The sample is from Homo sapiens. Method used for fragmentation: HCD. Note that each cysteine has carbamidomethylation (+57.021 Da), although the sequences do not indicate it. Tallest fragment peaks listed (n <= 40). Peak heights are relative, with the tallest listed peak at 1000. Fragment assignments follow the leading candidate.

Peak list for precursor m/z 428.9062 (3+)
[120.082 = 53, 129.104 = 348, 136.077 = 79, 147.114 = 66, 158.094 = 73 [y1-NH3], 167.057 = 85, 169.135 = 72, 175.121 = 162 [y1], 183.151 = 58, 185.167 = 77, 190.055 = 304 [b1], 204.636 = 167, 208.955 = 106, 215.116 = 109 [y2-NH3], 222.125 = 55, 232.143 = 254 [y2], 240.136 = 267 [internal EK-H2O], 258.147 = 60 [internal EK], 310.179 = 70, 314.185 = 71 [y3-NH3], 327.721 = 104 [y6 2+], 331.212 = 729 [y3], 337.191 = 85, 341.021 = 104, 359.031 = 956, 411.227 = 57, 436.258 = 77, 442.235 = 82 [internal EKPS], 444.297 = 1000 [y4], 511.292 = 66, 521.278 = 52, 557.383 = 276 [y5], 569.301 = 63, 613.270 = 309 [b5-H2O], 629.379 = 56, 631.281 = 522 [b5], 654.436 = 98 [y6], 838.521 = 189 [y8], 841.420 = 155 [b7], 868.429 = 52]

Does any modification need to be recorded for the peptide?
Yes, it carries acetylation on the N-terminus and oxidation on M1.

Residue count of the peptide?
Length: 11 residues.

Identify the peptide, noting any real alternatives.
  [Acetyl]-M[Oxidation]EKPSPLLVGR (99%)

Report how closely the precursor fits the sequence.
Theoretical m/z = 428.9042, thus error = +4.7 ppm.

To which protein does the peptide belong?
Ras GTPase-activating protein-binding protein 1 (G3BP1, Q13283), residues 3 to 13 (not unique: other genes encoding it, 1).

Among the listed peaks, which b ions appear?
b1, b5 and b7.

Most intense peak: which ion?
The annotation at m/z 444.297 is y4, which stands for the last 4 residues (LVGR), charge 1+.